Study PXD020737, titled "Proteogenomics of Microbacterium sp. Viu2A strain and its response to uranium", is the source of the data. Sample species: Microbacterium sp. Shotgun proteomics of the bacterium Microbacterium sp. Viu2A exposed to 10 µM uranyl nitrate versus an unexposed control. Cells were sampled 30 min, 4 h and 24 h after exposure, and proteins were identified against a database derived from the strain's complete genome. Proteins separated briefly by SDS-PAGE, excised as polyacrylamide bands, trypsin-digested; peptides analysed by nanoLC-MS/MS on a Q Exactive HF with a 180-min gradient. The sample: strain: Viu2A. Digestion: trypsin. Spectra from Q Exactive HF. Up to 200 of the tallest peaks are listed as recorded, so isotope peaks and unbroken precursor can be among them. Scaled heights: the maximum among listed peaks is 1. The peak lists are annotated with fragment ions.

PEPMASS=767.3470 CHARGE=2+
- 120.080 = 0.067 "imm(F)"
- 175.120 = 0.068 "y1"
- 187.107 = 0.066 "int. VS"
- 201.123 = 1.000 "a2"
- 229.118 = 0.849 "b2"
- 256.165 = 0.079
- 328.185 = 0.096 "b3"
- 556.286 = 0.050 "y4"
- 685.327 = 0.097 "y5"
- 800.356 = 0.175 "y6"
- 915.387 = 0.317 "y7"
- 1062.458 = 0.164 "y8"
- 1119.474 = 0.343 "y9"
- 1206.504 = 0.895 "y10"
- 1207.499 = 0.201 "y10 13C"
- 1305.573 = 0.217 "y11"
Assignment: DLVSGFDDEYFAR (firm, 99%)
Modifications: none | Chemical formula: C69H96N16O24 | Monoisotopic mass: 1532.6783 Da | Share of listed intensity explained: 98% | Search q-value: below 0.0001 | Residues the ladder does not order: D1-L2, Y10-A12